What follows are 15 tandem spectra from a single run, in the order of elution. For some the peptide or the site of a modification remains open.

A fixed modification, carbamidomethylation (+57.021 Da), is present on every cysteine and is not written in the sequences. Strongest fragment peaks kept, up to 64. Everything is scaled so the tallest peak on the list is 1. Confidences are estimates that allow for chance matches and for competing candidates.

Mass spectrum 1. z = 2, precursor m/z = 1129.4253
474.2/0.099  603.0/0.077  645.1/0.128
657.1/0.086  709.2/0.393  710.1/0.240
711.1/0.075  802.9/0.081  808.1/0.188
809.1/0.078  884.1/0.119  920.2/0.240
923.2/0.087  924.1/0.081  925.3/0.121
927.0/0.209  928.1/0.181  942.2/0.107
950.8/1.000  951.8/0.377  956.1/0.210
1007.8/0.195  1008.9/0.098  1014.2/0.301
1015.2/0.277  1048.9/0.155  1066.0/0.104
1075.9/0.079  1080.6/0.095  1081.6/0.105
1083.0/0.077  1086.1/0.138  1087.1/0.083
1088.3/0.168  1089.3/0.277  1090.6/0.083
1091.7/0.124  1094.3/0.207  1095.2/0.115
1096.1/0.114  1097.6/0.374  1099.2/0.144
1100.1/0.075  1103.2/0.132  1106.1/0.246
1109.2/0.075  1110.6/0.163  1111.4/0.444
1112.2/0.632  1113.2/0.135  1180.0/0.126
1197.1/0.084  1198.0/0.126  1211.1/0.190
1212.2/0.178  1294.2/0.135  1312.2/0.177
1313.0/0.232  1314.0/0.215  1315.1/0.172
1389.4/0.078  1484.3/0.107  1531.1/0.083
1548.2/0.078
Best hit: ENNPCCGIDCNDVGTNDM[Oxidation]R at M+1 (about even)
Peak identities:
y6: 709.2
y7: 808.1
y8: 923.2
y10: 1197.1
y11: 1312.2
y16^2+: 950.8
b13: 1548.2
y11-18: 1294.2
b8-18: 927.0
y7 iso1: 809.1

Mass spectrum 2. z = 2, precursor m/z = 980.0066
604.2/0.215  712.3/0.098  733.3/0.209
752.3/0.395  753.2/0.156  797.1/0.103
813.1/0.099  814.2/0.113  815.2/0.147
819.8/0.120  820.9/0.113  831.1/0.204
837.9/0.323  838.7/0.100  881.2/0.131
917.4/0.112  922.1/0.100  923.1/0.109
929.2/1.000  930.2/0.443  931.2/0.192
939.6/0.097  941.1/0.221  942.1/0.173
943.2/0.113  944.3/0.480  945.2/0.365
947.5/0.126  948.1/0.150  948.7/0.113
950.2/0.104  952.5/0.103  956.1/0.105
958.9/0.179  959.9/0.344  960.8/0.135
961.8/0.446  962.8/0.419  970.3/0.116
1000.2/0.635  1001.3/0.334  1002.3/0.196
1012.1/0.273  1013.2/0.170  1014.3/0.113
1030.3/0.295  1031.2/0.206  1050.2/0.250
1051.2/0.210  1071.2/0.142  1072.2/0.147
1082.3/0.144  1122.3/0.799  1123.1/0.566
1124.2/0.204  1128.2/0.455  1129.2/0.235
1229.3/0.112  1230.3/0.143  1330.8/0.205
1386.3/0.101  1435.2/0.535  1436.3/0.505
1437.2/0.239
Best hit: AQLTSQTTGAAPVEGETVAK (highly likely)
Peak identities:
y6: 604.2
y7: 733.3
y9: 929.2
y10: 1000.2
y11: 1071.2
y12: 1128.2
y13: 1229.3
y19^2+: 944.3
b8: 831.1
b11: 1030.3
b7-18: 712.3
b8-18: 813.1
b8-17 or y8-18: 814.2
y9 iso1: 930.2
y10 iso1: 1001.3
b11 iso1: 1031.2
y12 iso1: 1129.2

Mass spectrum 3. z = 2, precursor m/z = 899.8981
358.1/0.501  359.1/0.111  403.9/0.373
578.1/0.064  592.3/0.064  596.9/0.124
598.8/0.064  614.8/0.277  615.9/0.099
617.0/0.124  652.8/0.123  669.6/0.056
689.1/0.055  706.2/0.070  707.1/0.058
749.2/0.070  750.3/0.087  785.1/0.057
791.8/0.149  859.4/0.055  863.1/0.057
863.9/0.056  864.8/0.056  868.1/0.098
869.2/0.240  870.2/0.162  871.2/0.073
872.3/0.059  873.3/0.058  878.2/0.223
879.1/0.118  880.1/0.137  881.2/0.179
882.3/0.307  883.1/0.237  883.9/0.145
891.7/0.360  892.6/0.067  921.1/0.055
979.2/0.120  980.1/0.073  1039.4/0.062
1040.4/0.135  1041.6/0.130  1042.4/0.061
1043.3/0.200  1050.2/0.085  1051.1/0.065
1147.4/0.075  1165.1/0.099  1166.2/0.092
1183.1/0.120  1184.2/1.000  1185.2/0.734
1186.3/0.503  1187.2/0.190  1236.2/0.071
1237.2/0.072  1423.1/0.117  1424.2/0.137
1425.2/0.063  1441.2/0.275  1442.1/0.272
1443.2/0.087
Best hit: TAENFAN[Deamidated]ATGDQGYPGGK (more likely than not) or TAEN[Deamidated]FANATGDQGYPGGK (less likely)
The peaks do not settle the modification site.
Peak identities, taking the likeliest candidate:
y4: 358.1
y6: 578.1
y7: 706.2
y9: 878.2
y10: 979.2
y11: 1050.2
y12: 1165.1
y13: 1236.2
b9: 921.1
b14: 1441.2
y7-17: 689.1
y12-18: 1147.4
b6-17: 617.0
precursor-17^2+: 891.7
y4 iso1: 359.1
y9 iso1: 879.1
y10 iso1: 980.1
y11 iso1: 1051.1
b14 iso1: 1442.1

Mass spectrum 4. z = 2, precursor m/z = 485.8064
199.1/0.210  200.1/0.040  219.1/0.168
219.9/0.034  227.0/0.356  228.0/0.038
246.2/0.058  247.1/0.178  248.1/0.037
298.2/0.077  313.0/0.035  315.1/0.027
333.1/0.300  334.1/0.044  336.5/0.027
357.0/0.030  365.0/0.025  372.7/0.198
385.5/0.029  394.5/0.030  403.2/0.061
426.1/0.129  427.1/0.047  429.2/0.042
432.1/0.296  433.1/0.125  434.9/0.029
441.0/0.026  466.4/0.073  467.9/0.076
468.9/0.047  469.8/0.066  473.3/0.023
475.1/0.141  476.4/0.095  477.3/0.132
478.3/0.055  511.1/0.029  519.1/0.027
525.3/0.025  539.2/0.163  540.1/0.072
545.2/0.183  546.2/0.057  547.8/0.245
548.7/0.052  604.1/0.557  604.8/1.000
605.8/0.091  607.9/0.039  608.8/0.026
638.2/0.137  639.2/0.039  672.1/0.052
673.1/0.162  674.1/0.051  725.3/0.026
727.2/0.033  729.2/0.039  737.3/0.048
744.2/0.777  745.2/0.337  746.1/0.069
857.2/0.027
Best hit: ILAQIVSAR (almost certain)
Peak identities:
y3: 333.1
y4: 432.1
y5: 545.2
y6: 673.1
y7: 744.2
y7^2+: 372.7
b2: 227.0
b3: 298.2
b4: 426.1
b5: 539.2
b6: 638.2
b7: 725.3
y7-17: 727.2
a2: 199.1
b4 iso1: 427.1
b5 iso1: 540.1
y5 iso1: 546.2
b6 iso1: 639.2
y6 iso1: 674.1
y7 iso1: 745.2

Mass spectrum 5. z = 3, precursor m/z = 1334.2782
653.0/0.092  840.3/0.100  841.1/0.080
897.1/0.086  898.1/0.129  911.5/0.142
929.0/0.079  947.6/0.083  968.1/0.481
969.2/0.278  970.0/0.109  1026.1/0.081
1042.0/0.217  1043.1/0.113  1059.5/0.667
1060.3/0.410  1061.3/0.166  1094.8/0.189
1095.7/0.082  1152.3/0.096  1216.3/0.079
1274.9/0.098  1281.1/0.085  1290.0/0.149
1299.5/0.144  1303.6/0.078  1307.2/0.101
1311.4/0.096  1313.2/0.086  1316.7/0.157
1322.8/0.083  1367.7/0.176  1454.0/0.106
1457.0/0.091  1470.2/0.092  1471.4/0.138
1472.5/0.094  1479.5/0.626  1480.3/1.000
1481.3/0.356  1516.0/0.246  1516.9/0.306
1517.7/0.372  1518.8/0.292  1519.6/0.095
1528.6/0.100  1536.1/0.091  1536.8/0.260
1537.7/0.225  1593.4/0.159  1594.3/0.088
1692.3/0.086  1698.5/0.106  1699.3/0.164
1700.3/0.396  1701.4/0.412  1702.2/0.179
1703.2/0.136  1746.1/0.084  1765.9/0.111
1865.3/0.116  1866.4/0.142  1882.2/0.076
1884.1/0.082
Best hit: QAEAAESQLNPQADDENAPQVNSSVETETNKDLEEAK at M+1 (about even) or QAEAAESQLNPQADDEN[Deamidated]APQVNSSVETETNKDLEEAK (less likely) or QAEAAESQLNPQADDENAPQVN[Deamidated]SSVETETNKDLEEAK (less likely)
Deamidation and a 13C precursor both add about 1 Da.
Peak identities, taking the likeliest candidate:
y19^2+: 1059.5
y22^2+: 1216.3
y27^2+: 1479.5
y28^2+: 1536.8
y29^2+: 1593.4
y24-18^2+: 1322.8
b9-17: 911.5
y21^2+ or b22-18^2+: 1152.3

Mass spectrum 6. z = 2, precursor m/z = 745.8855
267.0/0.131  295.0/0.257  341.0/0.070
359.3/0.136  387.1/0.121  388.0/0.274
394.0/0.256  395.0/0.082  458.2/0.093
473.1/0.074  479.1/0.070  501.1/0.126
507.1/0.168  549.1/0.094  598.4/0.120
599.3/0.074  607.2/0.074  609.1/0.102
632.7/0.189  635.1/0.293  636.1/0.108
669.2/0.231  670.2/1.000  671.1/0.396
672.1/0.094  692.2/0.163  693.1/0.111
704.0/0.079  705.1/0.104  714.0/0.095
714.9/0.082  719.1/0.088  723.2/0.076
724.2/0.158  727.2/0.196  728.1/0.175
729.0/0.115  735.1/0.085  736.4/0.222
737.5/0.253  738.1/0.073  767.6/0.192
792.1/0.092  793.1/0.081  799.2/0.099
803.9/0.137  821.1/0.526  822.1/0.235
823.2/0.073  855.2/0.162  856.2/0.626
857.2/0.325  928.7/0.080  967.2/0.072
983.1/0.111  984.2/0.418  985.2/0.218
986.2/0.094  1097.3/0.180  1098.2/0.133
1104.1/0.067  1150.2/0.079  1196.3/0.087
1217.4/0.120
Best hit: YMVIQGEPN[Deamidated]AVIR (highly likely)
Peak identities:
y3: 387.1
y4: 458.2
y6: 670.2
y7: 799.2
y8: 856.2
y9: 984.2
y10: 1097.3
y10^2+: 549.1
y11: 1196.3
b2: 295.0
b3: 394.0
b4: 507.1
b5: 635.1
b6: 692.2
b7: 821.1
b10: 1104.1
y9-17: 967.2
a2: 267.0
a4: 479.1
a5: 607.2
b3 iso1: 395.0
b5 iso1: 636.1
y6 iso1: 671.1
b7 iso1: 822.1
y8 iso1: 857.2
y9 iso1: 985.2
y10 iso1: 1098.2

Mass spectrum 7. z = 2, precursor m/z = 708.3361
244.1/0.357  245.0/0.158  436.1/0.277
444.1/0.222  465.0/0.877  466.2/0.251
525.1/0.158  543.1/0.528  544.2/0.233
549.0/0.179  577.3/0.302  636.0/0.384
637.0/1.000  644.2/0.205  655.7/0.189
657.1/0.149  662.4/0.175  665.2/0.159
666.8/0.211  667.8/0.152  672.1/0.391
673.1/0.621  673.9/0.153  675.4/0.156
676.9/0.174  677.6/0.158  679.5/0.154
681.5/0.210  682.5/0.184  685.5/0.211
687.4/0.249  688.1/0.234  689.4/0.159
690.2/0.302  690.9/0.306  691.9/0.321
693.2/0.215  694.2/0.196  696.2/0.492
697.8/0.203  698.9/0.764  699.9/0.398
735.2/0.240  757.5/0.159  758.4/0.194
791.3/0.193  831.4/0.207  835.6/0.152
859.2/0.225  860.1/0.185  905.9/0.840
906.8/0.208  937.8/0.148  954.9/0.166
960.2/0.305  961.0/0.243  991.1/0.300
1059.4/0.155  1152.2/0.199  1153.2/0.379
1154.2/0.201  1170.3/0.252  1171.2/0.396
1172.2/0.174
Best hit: SPGDVTYFICTR (more likely than not)
Peak identities:
y3: 436.1
y4: 549.0
y5: 696.2
y6: 859.2
y7: 960.2
y8: 1059.4
precursor-18^2+: 698.9

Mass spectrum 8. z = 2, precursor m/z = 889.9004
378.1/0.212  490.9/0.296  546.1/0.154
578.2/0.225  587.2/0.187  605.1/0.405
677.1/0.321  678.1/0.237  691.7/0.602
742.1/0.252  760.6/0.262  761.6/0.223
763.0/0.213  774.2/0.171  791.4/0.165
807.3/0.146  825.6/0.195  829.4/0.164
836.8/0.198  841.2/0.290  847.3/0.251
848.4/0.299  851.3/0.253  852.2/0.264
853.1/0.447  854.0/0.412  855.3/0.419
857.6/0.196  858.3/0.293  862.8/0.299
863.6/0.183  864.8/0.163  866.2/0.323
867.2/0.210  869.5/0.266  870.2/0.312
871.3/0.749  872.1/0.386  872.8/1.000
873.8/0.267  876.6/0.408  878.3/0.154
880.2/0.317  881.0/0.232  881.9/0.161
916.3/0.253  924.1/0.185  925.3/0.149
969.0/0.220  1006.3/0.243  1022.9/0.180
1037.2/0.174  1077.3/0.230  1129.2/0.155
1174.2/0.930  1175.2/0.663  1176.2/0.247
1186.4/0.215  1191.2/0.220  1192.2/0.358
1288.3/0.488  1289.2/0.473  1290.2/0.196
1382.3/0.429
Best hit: TM[Oxidation]EINPDN[Deamidated]GIMEELR (about even)
Peak identities:
y4: 546.1
y5: 677.1
y7: 847.3
y9: 1077.3
y10: 1174.2
y11: 1288.3
b4: 490.9
b5: 605.1
y10 iso1: 1175.2
y11 iso1: 1289.2

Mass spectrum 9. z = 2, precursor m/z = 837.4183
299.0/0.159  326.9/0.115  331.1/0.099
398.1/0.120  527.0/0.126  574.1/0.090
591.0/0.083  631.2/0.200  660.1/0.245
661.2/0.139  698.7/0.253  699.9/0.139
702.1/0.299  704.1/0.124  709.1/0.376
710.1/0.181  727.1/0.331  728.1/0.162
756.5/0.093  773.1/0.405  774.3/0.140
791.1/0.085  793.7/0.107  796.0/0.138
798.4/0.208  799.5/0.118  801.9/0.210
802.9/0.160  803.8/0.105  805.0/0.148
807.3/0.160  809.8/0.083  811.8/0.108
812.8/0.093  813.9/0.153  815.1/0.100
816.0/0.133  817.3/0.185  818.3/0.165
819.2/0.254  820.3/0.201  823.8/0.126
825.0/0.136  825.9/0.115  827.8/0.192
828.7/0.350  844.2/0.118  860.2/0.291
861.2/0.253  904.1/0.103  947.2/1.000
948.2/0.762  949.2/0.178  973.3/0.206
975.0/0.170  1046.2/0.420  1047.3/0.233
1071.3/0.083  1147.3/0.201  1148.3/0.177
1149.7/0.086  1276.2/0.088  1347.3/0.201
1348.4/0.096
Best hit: YYAETVSSLN[Deamidated]DVLAK (highly likely)
Peak identities:
y6: 660.1
y7: 773.1
y8: 860.2
y9: 947.2
y10: 1046.2
y11: 1147.3
y11^2+: 574.1
b2: 326.9
b6: 727.1
b6-18: 709.1
b7-18: 796.0
b4 or y5-18: 527.0
y6 iso1: 661.2
b6-18 iso1: 710.1
b6 iso1: 728.1
y7 iso1: 774.3
y9 iso1: 948.2
y10 iso1: 1047.3
y11 iso1: 1148.3

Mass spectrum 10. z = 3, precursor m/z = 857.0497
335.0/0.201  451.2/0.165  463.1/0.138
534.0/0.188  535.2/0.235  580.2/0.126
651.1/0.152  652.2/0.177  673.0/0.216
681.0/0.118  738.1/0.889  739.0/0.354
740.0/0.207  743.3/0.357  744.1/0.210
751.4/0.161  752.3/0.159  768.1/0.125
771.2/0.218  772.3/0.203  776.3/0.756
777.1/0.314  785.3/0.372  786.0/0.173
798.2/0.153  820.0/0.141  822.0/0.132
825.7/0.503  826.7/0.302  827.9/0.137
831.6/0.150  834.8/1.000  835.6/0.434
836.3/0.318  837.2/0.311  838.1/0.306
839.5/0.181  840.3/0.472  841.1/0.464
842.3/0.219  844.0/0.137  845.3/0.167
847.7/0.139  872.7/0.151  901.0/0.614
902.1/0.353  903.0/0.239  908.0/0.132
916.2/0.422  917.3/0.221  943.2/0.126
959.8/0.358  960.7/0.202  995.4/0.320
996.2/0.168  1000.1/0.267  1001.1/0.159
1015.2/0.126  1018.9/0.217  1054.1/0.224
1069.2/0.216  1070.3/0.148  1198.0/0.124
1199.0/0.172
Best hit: FATFIASSN[Deamidated]GNDETIVYGM[Oxidation]AQCR (more likely than not) or FATFIASSNGN[Deamidated]DETIVYGM[Oxidation]AQCR (less likely)
The peaks do not settle the modification site.
Peak identities, taking the likeliest candidate:
y2: 335.0
y3: 463.1
y4: 534.0
y5: 681.0
y7: 901.0
y7^2+: 451.2
y8: 1000.1
y15^2+: 872.7
y17^2+: 959.8
y18^2+: 995.4
b5: 580.2
b6: 651.1
b15^2+: 785.3
b16^2+: 834.8
b20^2+: 1054.1
b22^2+: 1198.0
b15-18^2+: 776.3
b16-18^2+: 825.7
y6 or b7: 738.1
y16^2+ or b17^2+: 916.2
y7 iso1: 902.1
y8 iso1: 1001.1

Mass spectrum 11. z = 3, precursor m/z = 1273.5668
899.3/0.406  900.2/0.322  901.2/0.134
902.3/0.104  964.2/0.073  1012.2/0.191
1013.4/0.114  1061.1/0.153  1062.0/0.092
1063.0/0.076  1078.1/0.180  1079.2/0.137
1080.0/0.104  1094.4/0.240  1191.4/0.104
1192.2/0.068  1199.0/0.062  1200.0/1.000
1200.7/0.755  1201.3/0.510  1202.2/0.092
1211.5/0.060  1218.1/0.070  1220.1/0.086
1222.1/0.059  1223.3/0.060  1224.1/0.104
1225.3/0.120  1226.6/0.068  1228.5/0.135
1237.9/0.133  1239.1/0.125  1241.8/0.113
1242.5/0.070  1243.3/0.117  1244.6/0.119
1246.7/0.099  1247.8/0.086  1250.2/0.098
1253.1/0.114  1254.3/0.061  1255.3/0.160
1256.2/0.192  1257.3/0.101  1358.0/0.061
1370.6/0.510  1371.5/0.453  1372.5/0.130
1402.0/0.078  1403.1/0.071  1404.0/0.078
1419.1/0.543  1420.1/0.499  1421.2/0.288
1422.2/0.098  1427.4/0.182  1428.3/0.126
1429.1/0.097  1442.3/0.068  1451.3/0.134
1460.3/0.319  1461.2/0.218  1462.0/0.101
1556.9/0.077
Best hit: FWGDEAEENPDEPDGPSAADGESSTSQLPVDQLSIK at M+1 (about even)
Peak identities:
y8: 899.3
y9: 1012.2
y24^2+: 1200.0
y27^2+: 1370.6
y28^2+: 1427.4
b8: 964.2
b9: 1078.1
b12: 1419.1
b28^2+: 1460.3
b9-17: 1061.1
y9 iso1: 1013.4
b9-17 iso1: 1062.0
b9 iso1: 1079.2
b12 iso1: 1420.1

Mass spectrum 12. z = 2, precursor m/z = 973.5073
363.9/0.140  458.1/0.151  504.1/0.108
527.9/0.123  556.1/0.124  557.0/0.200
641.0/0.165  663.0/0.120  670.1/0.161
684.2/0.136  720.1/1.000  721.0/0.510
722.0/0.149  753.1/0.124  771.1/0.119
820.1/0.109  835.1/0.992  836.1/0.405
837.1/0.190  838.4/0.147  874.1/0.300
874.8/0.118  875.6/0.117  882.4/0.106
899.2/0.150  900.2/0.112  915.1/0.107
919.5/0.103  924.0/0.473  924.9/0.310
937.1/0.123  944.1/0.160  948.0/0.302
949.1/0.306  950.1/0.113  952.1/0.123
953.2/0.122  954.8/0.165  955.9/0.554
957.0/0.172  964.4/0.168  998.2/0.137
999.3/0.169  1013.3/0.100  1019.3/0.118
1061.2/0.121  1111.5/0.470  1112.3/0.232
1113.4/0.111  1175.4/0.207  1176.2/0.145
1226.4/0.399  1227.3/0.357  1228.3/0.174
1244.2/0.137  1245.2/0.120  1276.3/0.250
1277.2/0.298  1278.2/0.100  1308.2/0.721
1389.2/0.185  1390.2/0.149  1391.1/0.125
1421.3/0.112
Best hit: VPGFGVITNIIN[Deamidated]GGIECGK (almost certain)
Peak identities:
y3: 363.9
y6: 663.0
y7: 720.1
y8: 835.1
y9: 948.0
y10: 1061.2
y11: 1175.4
y12: 1276.3
y13: 1389.2
y18^2+: 924.0
b5: 458.1
b6: 557.0
b7: 670.1
b8: 771.1
b10: 998.2
b11: 1111.5
b12: 1226.4
b8-18: 753.1
precursor-18^2+: 964.4
y7 iso1: 721.0
y8 iso1: 836.1
b11 iso1: 1112.3
y11 iso1: 1176.2
b12 iso1: 1227.3
y13 iso1: 1390.2

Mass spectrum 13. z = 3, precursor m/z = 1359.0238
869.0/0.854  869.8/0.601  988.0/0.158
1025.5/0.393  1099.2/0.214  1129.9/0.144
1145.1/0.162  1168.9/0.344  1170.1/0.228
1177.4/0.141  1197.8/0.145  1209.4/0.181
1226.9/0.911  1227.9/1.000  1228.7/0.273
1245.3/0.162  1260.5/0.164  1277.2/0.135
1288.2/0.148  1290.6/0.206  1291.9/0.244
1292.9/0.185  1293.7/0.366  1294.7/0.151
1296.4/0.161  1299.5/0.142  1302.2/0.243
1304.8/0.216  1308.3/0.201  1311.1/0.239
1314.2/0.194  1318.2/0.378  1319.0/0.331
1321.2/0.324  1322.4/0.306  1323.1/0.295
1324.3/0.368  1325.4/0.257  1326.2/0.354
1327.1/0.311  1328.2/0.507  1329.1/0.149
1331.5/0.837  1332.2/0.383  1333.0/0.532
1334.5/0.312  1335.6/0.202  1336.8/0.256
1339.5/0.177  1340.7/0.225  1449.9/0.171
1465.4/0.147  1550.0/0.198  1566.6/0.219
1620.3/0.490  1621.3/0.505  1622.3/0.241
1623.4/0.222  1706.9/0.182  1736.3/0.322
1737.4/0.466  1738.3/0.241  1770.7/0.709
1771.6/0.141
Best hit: TLFGNEPTKPDYSAVPSAVFSQPPIGQVGLTEEQAIER at M+2 (less likely) or YLSPDADRSVRNLYTLHSVLVHSGGVHGGHYYAYIR at M+2 (less likely)
The evidence is split between these peptides.
Peak identities, taking the likeliest candidate:
y16: 1737.4
y24^2+: 1277.2
b25^2+: 1323.1
b30^2+: 1550.0
y16 iso1: 1738.3

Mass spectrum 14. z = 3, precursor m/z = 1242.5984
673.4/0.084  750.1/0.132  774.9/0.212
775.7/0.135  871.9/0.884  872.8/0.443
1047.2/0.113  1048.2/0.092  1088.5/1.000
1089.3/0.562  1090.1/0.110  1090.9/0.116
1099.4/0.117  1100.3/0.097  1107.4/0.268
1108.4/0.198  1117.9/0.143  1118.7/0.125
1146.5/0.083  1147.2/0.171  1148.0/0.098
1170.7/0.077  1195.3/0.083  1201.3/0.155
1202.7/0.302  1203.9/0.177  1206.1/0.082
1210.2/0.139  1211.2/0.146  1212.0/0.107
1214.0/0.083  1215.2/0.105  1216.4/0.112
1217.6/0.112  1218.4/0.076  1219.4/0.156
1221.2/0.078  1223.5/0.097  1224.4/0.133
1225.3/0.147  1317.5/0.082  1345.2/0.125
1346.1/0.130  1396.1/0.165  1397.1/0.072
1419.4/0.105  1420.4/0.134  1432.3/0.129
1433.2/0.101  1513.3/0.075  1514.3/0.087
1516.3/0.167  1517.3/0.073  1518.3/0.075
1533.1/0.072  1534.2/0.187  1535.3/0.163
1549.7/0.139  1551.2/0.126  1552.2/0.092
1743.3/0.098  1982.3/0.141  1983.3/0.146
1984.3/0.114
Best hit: SSANVEDLAGM[Oxidation]SAAGLYESIPNVSPSNPTVFGNAVSR at M+1 (more likely than not)
Peak identities:
y7: 750.1
y13^2+: 673.4
y17^2+: 871.9
y21^2+: 1117.9
y23^2+: 1202.7
y26^2+: 1317.5
b23^2+: 1147.2
b22-18^2+: 1088.5

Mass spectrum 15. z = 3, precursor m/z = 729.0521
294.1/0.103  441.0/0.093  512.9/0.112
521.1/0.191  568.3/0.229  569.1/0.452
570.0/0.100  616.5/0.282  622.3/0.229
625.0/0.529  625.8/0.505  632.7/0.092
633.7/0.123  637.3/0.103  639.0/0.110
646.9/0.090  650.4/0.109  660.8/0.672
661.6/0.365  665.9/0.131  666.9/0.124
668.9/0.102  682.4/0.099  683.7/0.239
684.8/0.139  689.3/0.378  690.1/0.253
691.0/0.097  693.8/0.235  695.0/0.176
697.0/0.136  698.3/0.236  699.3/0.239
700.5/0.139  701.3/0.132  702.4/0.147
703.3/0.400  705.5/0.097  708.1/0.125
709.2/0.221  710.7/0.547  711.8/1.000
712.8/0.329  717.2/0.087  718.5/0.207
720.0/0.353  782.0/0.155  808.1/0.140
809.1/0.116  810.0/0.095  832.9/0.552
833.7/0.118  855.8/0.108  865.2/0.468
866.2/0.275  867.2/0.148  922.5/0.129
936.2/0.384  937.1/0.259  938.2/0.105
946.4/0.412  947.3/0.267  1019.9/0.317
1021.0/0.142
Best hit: DGGPVAANINNLLAGWTQVFK (highly likely)
Peak identities:
y2: 294.1
y5: 622.3
y7: 865.2
y11^2+: 639.0
b7: 568.3
b8: 682.4
b12^2+: 569.1
b14^2+: 660.8
b15^2+: 689.3
b17^2+: 832.9
b19^2+: 946.4
b20^2+: 1019.9
y7 iso1: 866.2

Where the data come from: Digestion protease: trypsin. Fragmented using CID. Fragment m/z values are accurate only to about 0.5.